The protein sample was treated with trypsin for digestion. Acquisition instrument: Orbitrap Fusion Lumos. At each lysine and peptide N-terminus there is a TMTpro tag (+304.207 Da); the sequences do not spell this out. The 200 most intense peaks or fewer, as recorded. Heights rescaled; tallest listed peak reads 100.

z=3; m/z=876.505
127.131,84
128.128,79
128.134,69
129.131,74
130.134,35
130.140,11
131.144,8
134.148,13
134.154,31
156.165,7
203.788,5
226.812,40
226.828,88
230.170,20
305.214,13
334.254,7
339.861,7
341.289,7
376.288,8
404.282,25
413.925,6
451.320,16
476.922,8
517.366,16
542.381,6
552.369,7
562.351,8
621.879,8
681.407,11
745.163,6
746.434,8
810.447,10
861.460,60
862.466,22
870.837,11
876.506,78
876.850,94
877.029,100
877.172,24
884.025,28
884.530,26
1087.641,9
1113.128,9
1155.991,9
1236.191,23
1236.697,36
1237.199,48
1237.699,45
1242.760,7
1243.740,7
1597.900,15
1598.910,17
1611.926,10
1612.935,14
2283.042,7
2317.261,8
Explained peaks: 451.32 y_1, 552.37 y_2, 681.41 y_3, 810.45 y_4, 1242.76 y_5, 621.88 y_5(2+), 884.03 y_10(2+), 404.28 b_1, 517.37 b_2, 746.43 b_4, 861.46 b_5, 376.29 a_1, 870.84 precursor-NH3(3+), 876.51 precursor(3+), 305.21 cleaved tag, 127.13 reporter ion, 128.13 reporter ion, 128.13 reporter ion, 129.13 reporter ion, 130.13 reporter ion, 130.14 reporter ion, 131.14 reporter ion, 134.15 reporter ion, 134.15 reporter ion, 862.47 b_5 13C, 884.53 y_10(2+) 13C
Putative IDs:
#1 VLNDDPTLNVKEETK 0.99
PTMs: only the fixed ones
Calculated monoisotopic mass: 2626.4999 Da
Cleavages seen: 9 of 14
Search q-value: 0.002
Precursor neutral mass: 2626.493 Da
Order not shown by the fragments: N3-D4, P6-V10